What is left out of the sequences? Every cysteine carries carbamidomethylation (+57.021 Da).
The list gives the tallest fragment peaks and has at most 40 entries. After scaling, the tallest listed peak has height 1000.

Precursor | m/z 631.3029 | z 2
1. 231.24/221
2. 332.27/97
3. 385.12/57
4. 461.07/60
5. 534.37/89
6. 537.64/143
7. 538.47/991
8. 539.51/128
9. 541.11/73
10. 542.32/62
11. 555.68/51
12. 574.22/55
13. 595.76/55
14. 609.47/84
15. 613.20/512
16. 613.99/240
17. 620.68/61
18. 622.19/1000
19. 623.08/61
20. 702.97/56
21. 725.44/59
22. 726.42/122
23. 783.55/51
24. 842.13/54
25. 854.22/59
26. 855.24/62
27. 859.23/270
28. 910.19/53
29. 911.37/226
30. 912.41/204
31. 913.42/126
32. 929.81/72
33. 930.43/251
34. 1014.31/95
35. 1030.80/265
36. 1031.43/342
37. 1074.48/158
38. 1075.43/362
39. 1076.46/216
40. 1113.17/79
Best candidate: FAELNQGVATPD (very likely)
Formula: C55H84N14O20
Bonds covered: 4 of 11
Source protein: Mitochondrial import inner membrane translocase subunit Tim9 (TIM9, Q9XGX7)
Location: 82-93
Taxon: Oryza sativa
Precursor neutral mass: 1260.591 Da
Order not fixed by the main ion series: F1-L4, N5-V8, P11-D12
Peak labels:
1. 231.24/221 [y2]
2. 332.27/97 [y3]
3. 385.12/57 [y4-H2O]
4. 461.07/60 [b4]
5. 534.37/89 [n/a]
6. 537.64/143 [n/a]
7. 538.47/991 [n/a]
8. 539.51/128 [n/a]
9. 541.11/73 [y6-H2O]
10. 542.32/62 [n/a]
11. 555.68/51 [n/a]
12. 574.22/55 [n/a]
13. 595.76/55 [n/a]
14. 609.47/84 [n/a]
15. 613.20/512 [n/a]
16. 613.99/240 [n/a]
17. 620.68/61 [n/a]
18. 622.19/1000 [prec-H2O^2]
19. 623.08/61 [n/a]
20. 702.97/56 [n/a]
21. 725.44/59 [n/a]
22. 726.42/122 [n/a]
23. 783.55/51 [n/a]
24. 842.13/54 [n/a]
25. 854.22/59 [n/a]
26. 855.24/62 [n/a]
27. 859.23/270 [b8]
28. 910.19/53 [n/a]
29. 911.37/226 [n/a]
30. 912.41/204 [n/a]
31. 913.42/126 [n/a]
32. 929.81/72 [n/a]
33. 930.43/251 [b9]
34. 1014.31/95 [b10-NH3]
35. 1030.80/265 [n/a]
36. 1031.43/342 [b10]
37. 1074.48/158 [n/a]
38. 1075.43/362 [n/a]
39. 1076.46/216 [n/a]
40. 1113.17/79 [n/a]

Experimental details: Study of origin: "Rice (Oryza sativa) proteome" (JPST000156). The sample analysed here came from Oryza sativa. Recorded for this sample: material: undifferentiated cultured cells; extract: tryptic digest; fraction: IEF fraction 1. The proteins were cleaved with trypsin. The instrument in this experiment was LTQ Orbitrap. Fragment masses are of low resolution, good to about 0.5 m/z.